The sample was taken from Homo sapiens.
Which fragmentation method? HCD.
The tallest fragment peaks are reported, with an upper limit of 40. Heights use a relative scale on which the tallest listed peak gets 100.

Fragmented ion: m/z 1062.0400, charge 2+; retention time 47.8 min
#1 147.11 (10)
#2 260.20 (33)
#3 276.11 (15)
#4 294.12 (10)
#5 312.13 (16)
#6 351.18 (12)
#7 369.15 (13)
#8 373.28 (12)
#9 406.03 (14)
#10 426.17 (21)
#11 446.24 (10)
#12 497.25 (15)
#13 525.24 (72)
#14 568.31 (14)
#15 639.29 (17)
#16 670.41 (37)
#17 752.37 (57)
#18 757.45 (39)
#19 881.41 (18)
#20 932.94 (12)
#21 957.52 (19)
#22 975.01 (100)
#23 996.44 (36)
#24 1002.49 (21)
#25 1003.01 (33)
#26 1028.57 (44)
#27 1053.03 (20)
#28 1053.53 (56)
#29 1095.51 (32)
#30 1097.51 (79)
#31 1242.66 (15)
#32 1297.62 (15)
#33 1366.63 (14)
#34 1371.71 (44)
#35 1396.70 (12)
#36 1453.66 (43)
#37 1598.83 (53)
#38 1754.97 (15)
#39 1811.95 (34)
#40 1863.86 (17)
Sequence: SSHGGVNIEDVAAESPEAIIK
Confidence: 99%
Matched intensity: 79%
Protein's organism: Homo sapiens
Neutral mass: 2122.065 Da
Fragment annotation:
147.11	y1
260.20	y2
373.28	y3
670.41	y6
757.45	y7
957.52	y9
1028.57	y10
1242.66	y12
1371.71	y13
1598.83	y15
1811.95	y18
975.01	y19++
312.13	b3
369.15	b4
426.17	b5
525.24	b6
639.29	b7
752.37	b8
881.41	b9
996.44	b10
1095.51	b11
1366.63	b14
1453.66	b15
1863.86	b19
294.12	b3-H2O
497.25	a6
1053.03	precursor-H2O++
1053.53	precursor-NH3++
351.18	HGGV internal